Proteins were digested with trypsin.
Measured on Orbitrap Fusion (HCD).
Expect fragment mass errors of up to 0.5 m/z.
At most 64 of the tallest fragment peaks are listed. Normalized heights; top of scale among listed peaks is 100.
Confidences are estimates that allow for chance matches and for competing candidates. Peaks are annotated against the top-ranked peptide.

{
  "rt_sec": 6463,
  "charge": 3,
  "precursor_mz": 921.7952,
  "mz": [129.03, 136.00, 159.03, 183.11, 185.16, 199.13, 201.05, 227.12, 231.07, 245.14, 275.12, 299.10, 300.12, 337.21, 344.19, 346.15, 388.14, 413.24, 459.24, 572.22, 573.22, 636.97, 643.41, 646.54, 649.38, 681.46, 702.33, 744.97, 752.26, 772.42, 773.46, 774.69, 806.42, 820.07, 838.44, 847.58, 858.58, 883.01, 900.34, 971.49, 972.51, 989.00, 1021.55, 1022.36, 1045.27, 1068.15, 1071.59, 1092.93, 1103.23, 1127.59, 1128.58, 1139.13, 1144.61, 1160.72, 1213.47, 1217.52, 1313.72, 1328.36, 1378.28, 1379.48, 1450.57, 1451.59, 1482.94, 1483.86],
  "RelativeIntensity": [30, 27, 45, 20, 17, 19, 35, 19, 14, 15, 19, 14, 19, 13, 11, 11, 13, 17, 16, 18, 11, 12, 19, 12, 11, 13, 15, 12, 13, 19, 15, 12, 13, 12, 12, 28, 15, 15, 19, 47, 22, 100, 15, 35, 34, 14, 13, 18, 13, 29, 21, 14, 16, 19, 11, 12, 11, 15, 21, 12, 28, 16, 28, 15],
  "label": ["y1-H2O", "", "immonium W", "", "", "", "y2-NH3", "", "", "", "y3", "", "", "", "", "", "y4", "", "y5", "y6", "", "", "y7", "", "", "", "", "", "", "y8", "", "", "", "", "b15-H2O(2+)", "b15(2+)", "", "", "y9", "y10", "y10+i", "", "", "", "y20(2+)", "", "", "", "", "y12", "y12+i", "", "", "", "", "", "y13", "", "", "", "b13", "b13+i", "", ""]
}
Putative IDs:
1. VDM[+15.9949]VDVFRNSEAAWGVAQEAIAIGAK, probability 0.99
Intensity explained: 39%
Backbone bonds with an ion: 12 of 25
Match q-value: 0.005
Observed mass: 2762.364 Da